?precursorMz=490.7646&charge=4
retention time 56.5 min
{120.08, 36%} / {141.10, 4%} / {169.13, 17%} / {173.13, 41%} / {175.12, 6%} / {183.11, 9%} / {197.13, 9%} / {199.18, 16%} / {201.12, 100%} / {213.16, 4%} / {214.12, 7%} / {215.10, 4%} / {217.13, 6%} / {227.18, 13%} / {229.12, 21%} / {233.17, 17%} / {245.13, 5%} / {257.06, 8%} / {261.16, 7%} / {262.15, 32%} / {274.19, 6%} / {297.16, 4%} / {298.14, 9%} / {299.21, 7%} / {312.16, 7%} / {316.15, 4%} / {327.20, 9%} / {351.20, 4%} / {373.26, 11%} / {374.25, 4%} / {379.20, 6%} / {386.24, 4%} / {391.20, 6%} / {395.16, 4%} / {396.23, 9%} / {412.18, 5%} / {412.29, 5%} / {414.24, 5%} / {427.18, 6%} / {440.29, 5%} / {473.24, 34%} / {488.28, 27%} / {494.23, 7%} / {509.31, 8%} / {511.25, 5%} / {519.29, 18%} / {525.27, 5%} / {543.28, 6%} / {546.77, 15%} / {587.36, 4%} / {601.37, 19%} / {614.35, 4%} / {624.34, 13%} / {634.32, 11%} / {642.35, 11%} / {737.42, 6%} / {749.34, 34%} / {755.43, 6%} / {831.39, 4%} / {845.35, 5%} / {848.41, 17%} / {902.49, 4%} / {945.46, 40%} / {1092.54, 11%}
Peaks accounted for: {"y1": 175.12, "y2": 262.15, "y3": 391.20, "y4": 519.29, "y5": 634.32, "y6": 749.34, "y7": 848.41, "y8": 945.46, "y8++": 473.24, "y9": 1092.54, "y9++": 546.77, "b2": 229.12, "b3": 316.15, "b6": 543.28, "b7": 642.35, "b8": 755.43, "y7-NH3": 831.39, "b3-H2O": 298.14, "b6-H2O": 525.27, "b7-H2O": 624.34, "b8-H2O": 737.42, "a2": 201.12, "a7": 614.35, "internal PV-CO": 169.13, "internal PV": 197.13, "internal LL-CO": 199.18, "internal VL": 213.16, "internal GGV": 214.12, "internal VD": 215.10, "internal FP-CO": 217.13, "internal LL": 227.18, "internal LF-CO": 233.17, "internal FP": 245.13, "internal LF": 261.16, "internal PVD": 312.16, "internal LGGV": 327.20, "internal PVDD": 427.18, "Imm-F": 120.08}
Putative IDs:
- DLSLGGVLLFPVDDKESR | 99%
PTMs: none
Chemical formula: C87H142N22O29
Theoretical neutral mass: 1959.0313 Da
Intensity explained: 72%
Organism: Homo sapiens
Residues whose order the peaks leave open: D1-L2, L4-G6

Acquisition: The sample was prepared from Homo sapiens. Digested with trypsin. The spectra were recorded with HCD fragmentation.